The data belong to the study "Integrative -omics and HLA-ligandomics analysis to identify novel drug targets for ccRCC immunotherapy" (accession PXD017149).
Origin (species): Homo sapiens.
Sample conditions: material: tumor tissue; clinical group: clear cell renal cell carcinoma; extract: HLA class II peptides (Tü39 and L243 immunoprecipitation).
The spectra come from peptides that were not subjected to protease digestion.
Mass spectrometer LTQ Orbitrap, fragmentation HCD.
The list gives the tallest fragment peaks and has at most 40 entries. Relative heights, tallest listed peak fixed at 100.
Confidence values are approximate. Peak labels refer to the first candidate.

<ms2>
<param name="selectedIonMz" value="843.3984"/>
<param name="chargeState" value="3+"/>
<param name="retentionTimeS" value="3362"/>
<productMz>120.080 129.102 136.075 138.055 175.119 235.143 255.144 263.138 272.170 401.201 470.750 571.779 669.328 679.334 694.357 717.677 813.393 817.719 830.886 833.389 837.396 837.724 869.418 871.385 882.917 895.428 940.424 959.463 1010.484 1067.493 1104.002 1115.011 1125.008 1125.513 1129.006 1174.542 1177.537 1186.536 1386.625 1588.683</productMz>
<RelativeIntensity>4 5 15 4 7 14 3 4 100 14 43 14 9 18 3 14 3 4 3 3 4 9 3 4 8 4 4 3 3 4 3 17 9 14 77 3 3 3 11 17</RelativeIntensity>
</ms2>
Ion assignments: [(272.170, "y2"), (1129.006, "b20++"), (470.750, "y9++"), (1588.683, "b13"), (136.075, "imm Y"), (571.779, "y11++"), (1125.513, "y11-NH3"), (235.143, "a2"), (717.677, "y19+++"), (1386.625, "b11"), (1125.008, "y20-NH3++"), (837.724, "prec-NH3+++"), (175.119, "y1"), (895.428, "y16-NH3++"), (120.080, "imm F"), (837.396, "prec-H2O+++"), (263.138, "b2"), (1067.493, "y19-NH3++"), (694.357, "y6-NH3"), (959.463, "y17-NH3++"), (1174.542, "y21-NH3++"), (255.144, "y2-NH3"), (1177.537, "b21++")]
Proposed peptide: YVDDTQFVRFDSDAASPRGEPR, 0.60; alternatively anything else, 0.40